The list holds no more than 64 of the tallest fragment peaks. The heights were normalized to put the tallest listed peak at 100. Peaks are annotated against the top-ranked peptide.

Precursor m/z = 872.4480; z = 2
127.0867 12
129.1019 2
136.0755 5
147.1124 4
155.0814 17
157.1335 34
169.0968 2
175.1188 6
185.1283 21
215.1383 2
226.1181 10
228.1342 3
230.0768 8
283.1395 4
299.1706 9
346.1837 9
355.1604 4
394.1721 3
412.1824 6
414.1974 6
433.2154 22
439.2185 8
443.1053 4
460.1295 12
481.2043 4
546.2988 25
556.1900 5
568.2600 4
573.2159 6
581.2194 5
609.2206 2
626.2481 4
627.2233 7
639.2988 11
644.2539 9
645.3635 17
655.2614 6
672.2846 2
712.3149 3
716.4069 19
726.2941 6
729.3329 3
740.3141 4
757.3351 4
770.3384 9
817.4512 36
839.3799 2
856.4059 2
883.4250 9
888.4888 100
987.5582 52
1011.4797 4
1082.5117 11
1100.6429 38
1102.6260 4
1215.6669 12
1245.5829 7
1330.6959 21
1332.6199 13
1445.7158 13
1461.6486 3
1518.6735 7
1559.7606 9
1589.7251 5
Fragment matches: a2 (157.1335), y1 (175.1188), b2 (185.1283), int IN (228.1342), int ND (230.0768), b3 (299.1706), y3 (346.1837), b4 (414.1974), y4 (433.2154), int NDN[+0.9840]D (460.1295), y5 (546.2988), b6-17 (627.2233), b6 (644.2539), y6 (645.3635), y7 (716.4069), b7-17 (740.3141), b7 (757.3351), y8 (817.4512), b8-17 (839.3799), b8 (856.4059), y9 (888.4888), y10 (987.5582), y11 (1100.6429), y12 (1215.6669), y13 (1330.6959), y14 (1445.7158), y15 (1559.7606)
Best candidate: AINDN[+0.9840]DLVATAVLSGNR (confident, 99%)
Calculated mass: 1742.8799 Da
Precursor error: +0.9 ppm
Matched intensity: 70%
Bonds covered: 14 of 16
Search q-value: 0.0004
From protein: Aconitate hydratase (Pden_4301, A1BA21)
Residues: 544-560
Taxon: Paracoccus denitrificans
Observed mass: 1742.881 Da
Order taken from the database: A1-I2, G15-N16

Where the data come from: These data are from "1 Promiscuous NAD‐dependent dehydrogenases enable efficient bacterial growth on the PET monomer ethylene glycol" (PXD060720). Species: Paracoccus denitrificans SD1. The sample: material: cells. Enzymatic digestion was performed using trypsin. Instrument: Orbitrap Exploris 480, HCD.